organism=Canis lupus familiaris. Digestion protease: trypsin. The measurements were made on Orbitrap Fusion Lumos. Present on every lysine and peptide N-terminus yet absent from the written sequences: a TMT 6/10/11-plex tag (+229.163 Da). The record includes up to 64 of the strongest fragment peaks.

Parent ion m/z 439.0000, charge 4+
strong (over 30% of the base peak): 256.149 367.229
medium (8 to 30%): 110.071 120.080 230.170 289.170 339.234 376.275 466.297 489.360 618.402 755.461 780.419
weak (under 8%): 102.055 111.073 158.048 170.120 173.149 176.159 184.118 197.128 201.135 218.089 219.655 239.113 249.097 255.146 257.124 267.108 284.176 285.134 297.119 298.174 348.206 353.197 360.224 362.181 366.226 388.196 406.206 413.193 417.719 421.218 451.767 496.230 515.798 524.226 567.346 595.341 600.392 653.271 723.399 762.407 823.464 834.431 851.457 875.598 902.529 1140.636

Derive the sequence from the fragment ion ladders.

The 4+ precursor ion, m/z 439.0000, has neutral mass 1751.971 Da.

y fragments, read from the C-terminus, starting with one water and one proton (19.018):
y1 376.275: +357.257 = K(+229.16)
y2 489.360: +113.085 = L/I
y3 618.402: +129.042 = E
y4 755.461: +137.059 = H
y5 902.529: +147.068 = F
Beyond the last y ion, up to the whole peptide (MH+): 850.45 = an unread stretch

From the N-terminus, the b series, with one proton (1.007) as its origin:
b1 367.229: +366.222 = H with the terminal +229.16
b2 466.297: +99.068 = V
b3 595.341: +129.044 = E
b4 723.399: +128.058 = Q
b5 780.419: +57.020 = G
b6 851.457: +71.038 = A

The peptide HVEQGAFHELK is the match, with a theoretical mass of 1751.972 Da. These steps cannot tell L from I.

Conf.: 0.99
Fragment ions:
102.055: Imm-E
110.071: Imm-H
111.073: Imm-H M+1
120.080: Imm-F
184.118: b1^2
230.170: intact tag
239.113: internal HE-28
249.097: internal HE-18
257.124: internal QGA
267.108: internal HE
285.134: internal FH
289.170: b3-18^2
298.174: b3^2
339.234: a1
353.197: b4-18^2
367.229: b1
376.275: y1
413.193: internal GAFH
417.719: b6-17^2
451.767: y5^2
466.297: b2
489.360: y2
515.798: y7^2
567.346: a3
595.341: b3
600.392: y3-18
618.402: y3
723.399: b4
755.461: y4
762.407: b5-18
780.419: b5
823.464: a6
834.431: b6-17
851.457: b6
902.529: y5
1140.636: y8-18